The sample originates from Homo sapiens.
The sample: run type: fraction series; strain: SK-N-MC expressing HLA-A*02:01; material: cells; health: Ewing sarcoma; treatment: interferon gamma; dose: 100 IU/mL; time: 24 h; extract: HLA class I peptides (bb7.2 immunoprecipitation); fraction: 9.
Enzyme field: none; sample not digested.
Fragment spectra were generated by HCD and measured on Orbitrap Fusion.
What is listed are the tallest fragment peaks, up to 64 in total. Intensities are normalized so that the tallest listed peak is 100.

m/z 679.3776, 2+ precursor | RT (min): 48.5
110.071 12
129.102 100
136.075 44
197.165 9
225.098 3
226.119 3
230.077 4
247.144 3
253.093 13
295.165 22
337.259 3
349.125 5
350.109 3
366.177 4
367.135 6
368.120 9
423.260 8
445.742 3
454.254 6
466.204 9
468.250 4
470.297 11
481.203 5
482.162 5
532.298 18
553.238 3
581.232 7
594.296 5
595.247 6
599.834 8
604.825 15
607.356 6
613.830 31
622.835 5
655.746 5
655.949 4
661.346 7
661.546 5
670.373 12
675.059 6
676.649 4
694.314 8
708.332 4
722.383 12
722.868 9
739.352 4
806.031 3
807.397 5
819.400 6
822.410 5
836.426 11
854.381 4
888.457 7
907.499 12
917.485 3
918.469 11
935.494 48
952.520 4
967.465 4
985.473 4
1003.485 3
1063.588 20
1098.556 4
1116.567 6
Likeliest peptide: KLLDHDNVKYL
Confidence: secure
Formula: C62H100N16O18
Mass error: +0.4 ppm
Matched intensity: 61%
Protein: Ganglioside-induced differentiation-associated protein 1 (GDAP1, Q8TB36)
Position in protein: 195-205
Taxon: Homo sapiens
Neutral mass: 1356.741 Da
Interpreted peaks:
110.071 12 imm. H
129.102 100 unassigned
136.075 44 imm. Y
197.165 9 unassigned
225.098 3 int. DH-28
226.119 3 unassigned
230.077 4 int. DN
247.144 3 unassigned
253.093 13 int. DH
295.165 22 y(2)
337.259 3 b(3)-18
349.125 5 unassigned
350.109 3 unassigned
366.177 4 int. LDH
367.135 6 int. HDN
368.120 9 int. DHD
423.260 8 y(3)
445.742 3 unassigned
454.254 6 unassigned
466.204 9 int. HDNV
468.250 4 b(8)^2+
470.297 11 b(4)
481.203 5 int. LDHD
482.162 5 int. DHDN
532.298 18 b(9)^2+
553.238 3 unassigned
581.232 7 unassigned
594.296 5 unassigned
595.247 6 unassigned
599.834 8 unassigned
604.825 15 b(10)-18^2+
607.356 6 b(5)
613.830 31 b(10)^2+
622.835 5 unassigned
655.746 5 unassigned
655.949 4 unassigned
661.346 7 unassigned
661.546 5 unassigned
670.373 12 precursor-18^2+
675.059 6 unassigned
676.649 4 unassigned
694.314 8 unassigned
708.332 4 unassigned
722.383 12 b(6)
722.868 9 unassigned
739.352 4 unassigned
806.031 3 unassigned
807.397 5 unassigned
819.400 6 b(7)-17
822.410 5 unassigned
836.426 11 b(7)
854.381 4 unassigned
888.457 7 y(7)
907.499 12 a(8)
917.485 3 b(8)-18
918.469 11 b(8)-17
935.494 48 b(8)
952.520 4 unassigned
967.465 4 unassigned
985.473 4 y(8)-18
1003.485 3 y(8)
1063.588 20 b(9)
1098.556 4 y(9)-18
1116.567 6 y(9)